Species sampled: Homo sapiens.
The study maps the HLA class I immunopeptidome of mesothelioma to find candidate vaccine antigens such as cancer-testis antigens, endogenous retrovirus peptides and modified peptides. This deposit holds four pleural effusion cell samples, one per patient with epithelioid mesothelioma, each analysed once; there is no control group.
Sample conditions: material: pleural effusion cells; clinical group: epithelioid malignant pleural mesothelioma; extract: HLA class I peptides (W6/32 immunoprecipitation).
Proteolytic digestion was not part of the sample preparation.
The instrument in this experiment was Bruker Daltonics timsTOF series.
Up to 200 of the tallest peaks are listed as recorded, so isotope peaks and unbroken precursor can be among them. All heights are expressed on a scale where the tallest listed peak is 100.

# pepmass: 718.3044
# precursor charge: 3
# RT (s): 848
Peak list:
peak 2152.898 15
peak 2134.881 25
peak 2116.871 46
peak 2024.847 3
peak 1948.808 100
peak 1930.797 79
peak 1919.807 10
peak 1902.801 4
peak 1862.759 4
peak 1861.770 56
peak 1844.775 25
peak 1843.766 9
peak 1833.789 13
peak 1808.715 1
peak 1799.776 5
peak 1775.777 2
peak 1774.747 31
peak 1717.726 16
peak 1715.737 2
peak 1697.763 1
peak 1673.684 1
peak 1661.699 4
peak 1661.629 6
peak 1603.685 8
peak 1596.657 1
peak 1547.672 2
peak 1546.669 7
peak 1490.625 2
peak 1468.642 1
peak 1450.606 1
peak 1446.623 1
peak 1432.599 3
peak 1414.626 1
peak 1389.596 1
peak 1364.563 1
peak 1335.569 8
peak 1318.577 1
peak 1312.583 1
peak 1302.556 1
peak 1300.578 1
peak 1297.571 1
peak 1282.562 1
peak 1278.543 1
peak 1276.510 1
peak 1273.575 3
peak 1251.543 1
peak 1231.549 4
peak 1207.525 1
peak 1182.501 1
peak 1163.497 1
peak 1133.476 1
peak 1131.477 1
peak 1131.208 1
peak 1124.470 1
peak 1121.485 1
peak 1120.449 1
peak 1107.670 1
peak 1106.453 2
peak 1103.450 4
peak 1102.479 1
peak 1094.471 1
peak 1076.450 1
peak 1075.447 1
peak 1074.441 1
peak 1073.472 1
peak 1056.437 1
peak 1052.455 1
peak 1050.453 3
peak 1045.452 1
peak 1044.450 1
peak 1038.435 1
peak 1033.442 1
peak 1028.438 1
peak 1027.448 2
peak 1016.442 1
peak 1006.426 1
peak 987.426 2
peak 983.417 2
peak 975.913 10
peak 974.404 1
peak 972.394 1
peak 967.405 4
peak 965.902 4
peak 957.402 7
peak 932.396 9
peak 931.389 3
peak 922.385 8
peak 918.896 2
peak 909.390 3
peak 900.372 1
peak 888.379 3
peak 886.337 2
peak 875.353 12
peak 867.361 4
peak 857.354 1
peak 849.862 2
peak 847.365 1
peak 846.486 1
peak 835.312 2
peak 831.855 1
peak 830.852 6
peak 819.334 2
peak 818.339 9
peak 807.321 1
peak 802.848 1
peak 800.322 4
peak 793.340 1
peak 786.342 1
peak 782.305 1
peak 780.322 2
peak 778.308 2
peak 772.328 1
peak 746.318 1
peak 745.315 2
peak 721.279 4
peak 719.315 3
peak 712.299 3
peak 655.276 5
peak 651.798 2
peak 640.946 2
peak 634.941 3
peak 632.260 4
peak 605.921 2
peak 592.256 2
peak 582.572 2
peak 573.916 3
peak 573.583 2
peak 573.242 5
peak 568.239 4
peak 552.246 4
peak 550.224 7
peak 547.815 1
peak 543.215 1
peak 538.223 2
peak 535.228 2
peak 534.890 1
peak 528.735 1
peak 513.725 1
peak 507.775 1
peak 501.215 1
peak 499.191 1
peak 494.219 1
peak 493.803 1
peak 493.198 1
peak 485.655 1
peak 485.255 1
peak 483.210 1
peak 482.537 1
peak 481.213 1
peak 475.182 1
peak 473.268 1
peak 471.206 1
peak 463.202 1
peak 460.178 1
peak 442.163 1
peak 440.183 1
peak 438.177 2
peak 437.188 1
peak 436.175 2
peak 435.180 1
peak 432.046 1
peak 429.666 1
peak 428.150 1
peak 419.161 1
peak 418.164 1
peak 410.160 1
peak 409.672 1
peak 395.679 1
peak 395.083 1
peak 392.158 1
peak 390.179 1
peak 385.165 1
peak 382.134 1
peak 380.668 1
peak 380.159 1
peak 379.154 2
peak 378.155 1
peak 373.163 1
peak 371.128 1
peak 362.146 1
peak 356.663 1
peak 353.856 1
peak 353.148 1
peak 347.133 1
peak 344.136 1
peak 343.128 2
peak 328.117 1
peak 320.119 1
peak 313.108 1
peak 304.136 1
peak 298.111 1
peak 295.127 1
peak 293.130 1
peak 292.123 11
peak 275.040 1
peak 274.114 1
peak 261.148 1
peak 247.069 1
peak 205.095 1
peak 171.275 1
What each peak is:
205.095: y1 +W
292.123: y2 +S
379.154: y3 +S
436.175: y4 +G
493.198: y5 +G
550.224: y6 +G
721.279: y9 +GGG
778.308: y10 +G
835.312: y11 +G
922.385: y12 +S
1050.453: y13 +K
1278.543: y15 +PM
1335.569: y16 +G
793.340: y18++ +SY
1033.442: y22++
353.148: b3 +SQH
481.213: b4 +Q
568.239: b5 +S
655.276: b6 +S
818.339: b7 +Y
409.672: b7++
875.353: b8 +G
438.177: b8++
972.394: b9 +P
1103.450: b10 +M
1231.549: b11 +K
1318.577: b12 +S
1432.599: b14 +GG
745.315: b15++ +G
1546.669: b16 +G
1603.685: b17 +G
830.852: b18++ +G
1717.726: b19 +G
1774.747: b20 +G
1861.770: b21 +S
931.389: b21++
1948.808: b22 +S
274.114: y2-H2O
418.164: y4-H2O
475.182: y5-H2O
1163.497: y14-H2O
1919.807: y21-H2O
463.202: b4-H2O
800.322: b7-H2O
857.354: b8-H2O
429.666: b8-NH3++
543.215: b10-H2O++
1300.578: b12-H2O
1414.626: b14-H2O
1843.766: b21-H2O
1844.775: b21-NH3
1930.797: b22-H2O
965.902: b22-H2O++
847.365: a8
1075.447: a10
1833.789: a21
712.299: p-H2O+++
2152.898: p
440.183: internal HQSS
293.130: y2 13C
380.159: y3 13C
419.161: y4-H2O 13C
819.334: b7 13C
1076.450: a10 13C
1547.672: b16 13C
1775.777: b20 13C
1862.759: b21 13C
Call: SQHQSSYGPMKSGGGGGGGGSSW
Confidence in the match: 0.99
Theoretical neutral mass: 2151.9028 Da | Error: -5.3 ppm | Matched intensity: 67% | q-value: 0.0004 | Species: Homo sapiens | Precursor neutral mass: 2151.891 Da | Stretches of unproven order: Q2-H3